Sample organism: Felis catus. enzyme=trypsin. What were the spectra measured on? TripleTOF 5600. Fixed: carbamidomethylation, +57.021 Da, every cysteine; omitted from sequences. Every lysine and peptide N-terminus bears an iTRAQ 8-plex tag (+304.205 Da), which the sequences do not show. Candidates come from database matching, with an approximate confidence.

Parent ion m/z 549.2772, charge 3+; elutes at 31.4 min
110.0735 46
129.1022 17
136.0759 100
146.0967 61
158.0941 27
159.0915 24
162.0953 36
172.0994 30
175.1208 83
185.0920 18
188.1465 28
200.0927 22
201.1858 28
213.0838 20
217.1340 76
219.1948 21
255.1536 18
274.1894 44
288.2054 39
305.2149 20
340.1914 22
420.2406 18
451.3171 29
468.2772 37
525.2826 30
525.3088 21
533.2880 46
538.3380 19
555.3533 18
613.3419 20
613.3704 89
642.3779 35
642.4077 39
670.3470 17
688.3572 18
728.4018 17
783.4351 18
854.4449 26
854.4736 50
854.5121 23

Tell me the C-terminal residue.
R = arginine.

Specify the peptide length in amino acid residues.
Residue count: 11.

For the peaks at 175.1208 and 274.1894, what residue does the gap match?
A gap of 99.0686 fits valine (V), residue mass 99.0684.

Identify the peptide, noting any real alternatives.
YGYTEDPLEVR
Probability correct: 0.90

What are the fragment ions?
- 136.08: immonium Y
- 158.09: y1-17
- 175.12: y1
- 274.19: y2
- 305.21: tag ion
- 340.19: internal PLE
- 468.28: b1
- 525.31: b2
- 613.37: y5
- 670.35: b3-18
- 688.36: b3
- 728.40: y6

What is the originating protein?
Zinc finger protein 638 (ZNF638, A0ABI7XUL6), residues 323 to 333.

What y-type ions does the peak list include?
y1, y2, y5 and y6.